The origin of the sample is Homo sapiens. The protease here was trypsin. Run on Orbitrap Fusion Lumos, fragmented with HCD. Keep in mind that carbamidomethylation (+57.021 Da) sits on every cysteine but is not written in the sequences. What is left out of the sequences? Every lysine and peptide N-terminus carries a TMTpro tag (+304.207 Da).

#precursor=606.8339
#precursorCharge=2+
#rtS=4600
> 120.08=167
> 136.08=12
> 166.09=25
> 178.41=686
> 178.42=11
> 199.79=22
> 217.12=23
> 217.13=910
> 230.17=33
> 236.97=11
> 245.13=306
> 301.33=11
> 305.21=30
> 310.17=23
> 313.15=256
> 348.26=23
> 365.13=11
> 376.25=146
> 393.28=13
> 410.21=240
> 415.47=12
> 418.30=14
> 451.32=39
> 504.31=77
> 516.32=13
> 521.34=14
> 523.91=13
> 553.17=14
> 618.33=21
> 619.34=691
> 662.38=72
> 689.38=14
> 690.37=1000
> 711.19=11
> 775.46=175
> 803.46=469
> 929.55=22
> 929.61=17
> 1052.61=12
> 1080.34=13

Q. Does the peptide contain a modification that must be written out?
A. No modification to report.

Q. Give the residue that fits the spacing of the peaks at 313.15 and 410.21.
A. Observed difference: 97.06. Matching residue: proline (P). Residue mass: 97.05.

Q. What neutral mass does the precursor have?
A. 1211.653 Da, calculated as (m/z − 1.00728) × 2.

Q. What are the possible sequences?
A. AQDALPFF, probability 99%

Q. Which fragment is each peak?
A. y1 166.09; y2 313.15; y3 410.21; b1 376.25; b2 504.31; b3 619.34; b4 690.37; b5 803.46; a1 348.26; a4 662.38; a5 775.46; PF-CO internal 217.13; PF internal 245.13; F immonium 120.08; tag ion 305.21

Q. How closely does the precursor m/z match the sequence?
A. Calculation gives m/z 606.8328, hence an error of +1.8 ppm.

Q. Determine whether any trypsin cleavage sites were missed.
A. Zero missed sites.